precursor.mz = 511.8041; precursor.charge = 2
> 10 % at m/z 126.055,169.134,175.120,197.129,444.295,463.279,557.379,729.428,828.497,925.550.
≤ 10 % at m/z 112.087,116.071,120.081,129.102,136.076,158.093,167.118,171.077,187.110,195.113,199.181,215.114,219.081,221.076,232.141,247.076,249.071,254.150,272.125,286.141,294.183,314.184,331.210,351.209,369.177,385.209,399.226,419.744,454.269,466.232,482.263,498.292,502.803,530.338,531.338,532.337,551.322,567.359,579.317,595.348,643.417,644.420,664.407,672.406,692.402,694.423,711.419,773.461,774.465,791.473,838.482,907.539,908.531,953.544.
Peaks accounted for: y1 (175.120); y2 (232.141); y3 (331.210); y4 (444.295); y5 (557.379); y6 (672.406); y7 (729.428); y8 (828.497); y9 (925.550); y9^2 (463.279); b2 (195.113); b3 (294.183); b5 (466.232); b6 (579.317); b7 (692.402); b8 (791.473); y1-NH3 (158.093); y2-NH3 (215.114); y3-NH3 (314.184); y7-H2O (711.419); y9-H2O (907.539); y9-NH3 (908.531); y9-H2O^2 (454.269); b8-H2O (773.461); a2 (167.118); a6 (551.322); a7 (664.407); precursor-H2O^2 (502.803); internal PV-CO (169.134); internal PV (197.129); internal PVG (254.150); internal VGD (272.125); internal GDL (286.141); internal PVGD (369.177); internal VGDL (385.209); internal GDLL (399.226); internal PVGDL (482.263); internal PVGDLL (595.348); immonium R-NH3 (112.087)
Top hit: PPVGDLLVGR
P(correct): 99%
Modifications: none; Explained intensity: 89%; Cleavages seen: 9 of 9

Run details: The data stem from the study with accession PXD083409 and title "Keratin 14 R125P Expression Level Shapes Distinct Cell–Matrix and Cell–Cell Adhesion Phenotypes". Organism of origin: Homo sapiens. The sample: material: integrin adhesion complexes from keratinocytes; time: 72 h culture; extract: DTBP-crosslinked integrin adhesion complex isolation, in-gel trypsin digestion. Cleavage enzyme: trypsin. The peptides were measured on Q Exactive HF.